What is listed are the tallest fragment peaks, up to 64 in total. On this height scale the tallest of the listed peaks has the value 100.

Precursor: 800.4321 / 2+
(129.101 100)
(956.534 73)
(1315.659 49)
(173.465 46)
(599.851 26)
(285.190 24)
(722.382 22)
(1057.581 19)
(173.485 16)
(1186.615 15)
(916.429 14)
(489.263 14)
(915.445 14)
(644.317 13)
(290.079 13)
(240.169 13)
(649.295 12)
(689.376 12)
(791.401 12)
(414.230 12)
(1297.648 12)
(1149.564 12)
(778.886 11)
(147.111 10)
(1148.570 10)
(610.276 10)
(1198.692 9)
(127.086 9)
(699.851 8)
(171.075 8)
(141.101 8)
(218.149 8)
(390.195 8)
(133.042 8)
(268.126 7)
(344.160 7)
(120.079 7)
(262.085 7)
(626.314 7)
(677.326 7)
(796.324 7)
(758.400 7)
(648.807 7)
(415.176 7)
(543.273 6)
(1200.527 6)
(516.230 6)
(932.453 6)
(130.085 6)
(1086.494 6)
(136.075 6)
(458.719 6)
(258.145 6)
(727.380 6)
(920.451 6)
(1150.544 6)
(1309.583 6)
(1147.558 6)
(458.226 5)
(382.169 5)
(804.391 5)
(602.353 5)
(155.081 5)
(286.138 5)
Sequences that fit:
1. (cam)-VKEETPGLSIGDVAK: 0.85
PTMs: carbamidomethylation on the N-terminus | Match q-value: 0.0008 | Residues the ladder does not order: P6-L8, G11-V13
Peaks accounted for: {"127.086": "internal PG-CO", "129.101": "a1", "130.085": "y1-NH3", "147.111": "y1", "155.081": "internal PG", "218.149": "y2", "258.145": "internal KE", "285.190": "b2", "286.138": "internal IGD", "414.230": "b3", "489.263": "y5", "543.273": "b4", "602.353": "y6", "626.314": "b5-H2O", "644.317": "b5", "689.376": "y7", "722.382": "y14++", "727.380": "b14++", "956.534": "y10", "1057.581": "y11", "1186.615": "y12", "1297.648": "y13-H2O", "1315.659": "y13"}

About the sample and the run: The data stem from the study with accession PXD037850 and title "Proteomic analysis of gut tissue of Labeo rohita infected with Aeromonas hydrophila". Sample from Labeo rohita. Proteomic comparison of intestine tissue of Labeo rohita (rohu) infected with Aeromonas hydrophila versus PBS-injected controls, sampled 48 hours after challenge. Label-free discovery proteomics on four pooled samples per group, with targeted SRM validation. The sample: material: intestine tissue; treatment: vehicle (PBS injection); time: 48 hours post infection. The proteins underwent trypsin digestion. Acquisition details: instrument Orbitrap Fusion, fragmentation HCD.